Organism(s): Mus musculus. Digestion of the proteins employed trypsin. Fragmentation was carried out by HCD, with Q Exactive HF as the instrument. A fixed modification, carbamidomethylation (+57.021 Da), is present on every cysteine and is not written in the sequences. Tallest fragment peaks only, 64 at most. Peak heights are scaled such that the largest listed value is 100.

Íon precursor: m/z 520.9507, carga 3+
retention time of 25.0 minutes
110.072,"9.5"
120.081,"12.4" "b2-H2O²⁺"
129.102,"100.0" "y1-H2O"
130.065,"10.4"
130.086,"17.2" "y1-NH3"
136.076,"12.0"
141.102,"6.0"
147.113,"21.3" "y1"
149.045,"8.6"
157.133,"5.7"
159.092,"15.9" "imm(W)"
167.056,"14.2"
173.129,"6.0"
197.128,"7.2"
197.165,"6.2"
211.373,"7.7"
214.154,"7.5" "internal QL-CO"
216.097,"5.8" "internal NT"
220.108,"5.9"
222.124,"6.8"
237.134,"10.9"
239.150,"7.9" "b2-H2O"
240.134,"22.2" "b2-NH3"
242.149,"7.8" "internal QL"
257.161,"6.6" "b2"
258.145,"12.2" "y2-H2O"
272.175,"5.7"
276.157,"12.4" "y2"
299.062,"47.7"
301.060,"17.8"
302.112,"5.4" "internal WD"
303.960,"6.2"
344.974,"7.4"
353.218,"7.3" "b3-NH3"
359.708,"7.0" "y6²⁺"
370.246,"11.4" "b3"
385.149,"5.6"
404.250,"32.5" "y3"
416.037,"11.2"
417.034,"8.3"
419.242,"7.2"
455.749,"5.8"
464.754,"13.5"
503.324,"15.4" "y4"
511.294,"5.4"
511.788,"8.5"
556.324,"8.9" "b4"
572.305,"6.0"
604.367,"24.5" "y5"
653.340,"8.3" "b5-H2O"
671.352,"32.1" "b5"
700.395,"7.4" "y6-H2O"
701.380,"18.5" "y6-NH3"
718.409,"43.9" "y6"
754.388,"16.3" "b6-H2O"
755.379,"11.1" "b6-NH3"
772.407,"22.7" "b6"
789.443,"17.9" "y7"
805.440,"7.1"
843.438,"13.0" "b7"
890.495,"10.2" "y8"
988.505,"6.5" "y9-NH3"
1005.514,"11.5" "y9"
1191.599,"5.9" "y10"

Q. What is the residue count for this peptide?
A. 13 residues.

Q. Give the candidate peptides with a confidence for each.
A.
* KQLWDTANTVKEK: 99%

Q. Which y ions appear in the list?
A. y1, y2, y3, y4, y5, y6, y7, y8, y9 and y10.

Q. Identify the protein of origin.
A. Glycogen [starch] synthase, muscle (Gys1, Q9Z1E4), residues 387 to 399.

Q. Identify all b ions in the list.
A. b2, b3, b4, b5, b6 and b7.

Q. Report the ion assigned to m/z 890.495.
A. The signal at m/z 890.495 is annotated y8: the last 8 residues (TANTVKEK), charge 1+.